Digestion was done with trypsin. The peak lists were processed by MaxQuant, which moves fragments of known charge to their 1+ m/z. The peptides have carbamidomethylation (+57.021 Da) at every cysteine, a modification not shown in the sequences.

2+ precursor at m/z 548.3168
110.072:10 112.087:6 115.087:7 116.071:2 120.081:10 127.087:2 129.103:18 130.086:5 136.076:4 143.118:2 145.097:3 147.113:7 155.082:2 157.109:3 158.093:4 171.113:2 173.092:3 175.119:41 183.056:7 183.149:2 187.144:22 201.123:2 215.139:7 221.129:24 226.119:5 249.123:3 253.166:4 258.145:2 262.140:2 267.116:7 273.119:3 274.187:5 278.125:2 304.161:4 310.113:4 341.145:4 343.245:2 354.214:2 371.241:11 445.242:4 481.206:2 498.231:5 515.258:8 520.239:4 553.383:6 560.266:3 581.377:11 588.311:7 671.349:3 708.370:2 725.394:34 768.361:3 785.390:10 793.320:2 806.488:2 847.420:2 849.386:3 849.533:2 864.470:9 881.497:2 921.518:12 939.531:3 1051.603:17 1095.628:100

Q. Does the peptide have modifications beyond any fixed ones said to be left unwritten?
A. None to report.

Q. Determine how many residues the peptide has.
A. 9 amino acid residues.

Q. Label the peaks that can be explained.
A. 175.119 y1; 515.258 y4; 725.394 y6; 881.497 y7; 215.139 b2; 371.241 b3; 581.377 b5; 806.488 b7; 921.518 b8; 157.109 y1-H2O; 158.093 y1-NH3; 273.119 y2-NH3; 498.231 y4-NH3; 708.370 y6-NH3; 864.470 y7-NH3; 354.214 b3-NH3; 187.144 a2; 343.245 a3; 553.383 a5; 1095.628 prec; 341.145 int(PQD); 112.087 imm. R-NH3

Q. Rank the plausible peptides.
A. TLRPLPQDR
Assignment confidence: 0.99

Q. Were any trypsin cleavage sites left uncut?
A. No.

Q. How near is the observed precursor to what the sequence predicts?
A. Compared with the calculated m/z (548.3171), the error amounts to -0.5 ppm.